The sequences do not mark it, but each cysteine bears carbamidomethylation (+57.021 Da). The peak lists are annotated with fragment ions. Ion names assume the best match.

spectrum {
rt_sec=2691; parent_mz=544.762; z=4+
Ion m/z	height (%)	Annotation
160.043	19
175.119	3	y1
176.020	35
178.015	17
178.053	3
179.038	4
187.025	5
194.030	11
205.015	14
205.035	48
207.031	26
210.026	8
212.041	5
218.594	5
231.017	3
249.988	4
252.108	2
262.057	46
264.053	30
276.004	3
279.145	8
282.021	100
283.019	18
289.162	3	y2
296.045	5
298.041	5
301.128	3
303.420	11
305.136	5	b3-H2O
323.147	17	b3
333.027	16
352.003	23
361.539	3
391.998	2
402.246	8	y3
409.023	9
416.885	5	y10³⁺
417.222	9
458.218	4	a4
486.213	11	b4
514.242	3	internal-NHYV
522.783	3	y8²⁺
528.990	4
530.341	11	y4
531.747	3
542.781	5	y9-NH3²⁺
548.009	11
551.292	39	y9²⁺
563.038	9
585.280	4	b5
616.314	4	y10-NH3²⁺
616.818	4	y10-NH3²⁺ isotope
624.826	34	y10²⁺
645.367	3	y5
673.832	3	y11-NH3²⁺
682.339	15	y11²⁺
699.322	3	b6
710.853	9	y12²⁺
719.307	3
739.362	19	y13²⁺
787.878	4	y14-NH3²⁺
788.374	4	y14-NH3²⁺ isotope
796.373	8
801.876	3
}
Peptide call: ANHYVNGGDFGNREDKINR (very strong)
Elemental formula: C91H138N32O31
Calculated mass: 2175.0206 Da
Intensity explained: 29%
Bonds covered: 14 of 18
Source protein: Large ribosomal subunit protein uL30 (Dvir\GJ17944, B4M9C2)
Residues: 228-246
Organism: Drosophila virilis
Order taken from the database: A1-H3, N12-E14

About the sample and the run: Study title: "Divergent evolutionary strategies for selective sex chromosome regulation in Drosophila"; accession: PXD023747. Source species: Drosophila virilis. FLAG pull-down; on-bead trypsin digestion, reduction, alkylation, desalting; Ultimate 3000 nanoLC, 15 cm ReproSil C18-AQ column, 50-min acetonitrile gradient; Q Exactive HF, data-dependent top-10 acquisition, label-free. Experimental condition: treatment: FLAG-only control pull-down; extract: anti-FLAG affinity purification, on-bead tryptic digest. Protein cleavage by trypsin. The mass spectrometer used was Q Exactive HF, with HCD as the fragmentation method.